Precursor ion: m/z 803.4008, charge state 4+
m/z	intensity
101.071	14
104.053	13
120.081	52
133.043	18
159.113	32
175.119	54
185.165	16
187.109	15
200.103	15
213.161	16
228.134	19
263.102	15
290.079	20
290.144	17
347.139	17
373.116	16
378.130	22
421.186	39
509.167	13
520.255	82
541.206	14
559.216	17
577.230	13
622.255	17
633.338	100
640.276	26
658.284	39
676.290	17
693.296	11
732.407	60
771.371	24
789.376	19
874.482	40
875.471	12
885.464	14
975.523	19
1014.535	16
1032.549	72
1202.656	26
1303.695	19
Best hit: SVC[Carbamidomethyl]ETVLMDFDALVQAQTGLGTAAVIVMDR
Chance of being right: 99%
Modifications: carbamidomethylation on C3 | Molecular formula: C137H228N36O46S3 | Theoretical neutral mass: 3209.5771 Da | Backbone bonds with an ion: 16 of 29 | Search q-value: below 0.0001 | Precursor neutral mass: 3209.574 Da
Labelled peaks:
101.071	14	imm(Q)
104.053	13	imm(M)
120.081	52	imm(F)
133.043	18	imm(C(cam))
159.113	32	a2
175.119	54	y1
185.165	16	internal VL-CO
187.109	15	b2
200.103	15	internal QA
213.161	16	internal VL
228.134	19	internal VQ
263.102	15	internal DF
290.079	20	internal C[Carbamidomethyl]E
290.144	17	y2
347.139	17	b3
373.116	16	n/a
378.130	22	internal DFD
421.186	39	y3
509.167	13	internal MDFD
520.255	82	y4
541.206	14	n/a
559.216	17	b5-H2O
577.230	13	b5
622.255	17	n/a
633.338	100	y5
640.276	26	n/a
658.284	39	b6-H2O
676.290	17	b6
693.296	11	n/a
732.407	60	y6
771.371	24	b7-H2O
789.376	19	b7
874.482	40	y8
875.471	12	n/a
885.464	14	n/a
975.523	19	y9
1014.535	16	y10-H2O
1032.549	72	y10
1202.656	26	y12
1303.695	19	y13

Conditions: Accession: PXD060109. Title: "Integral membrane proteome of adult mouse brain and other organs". Species sampled: Mus musculus. Sample conditions: genotype: wild type; material: spleen; extract: integral membrane fraction (carbonate-extracted); time: adult. Proteins were subjected to digestion with trypsin.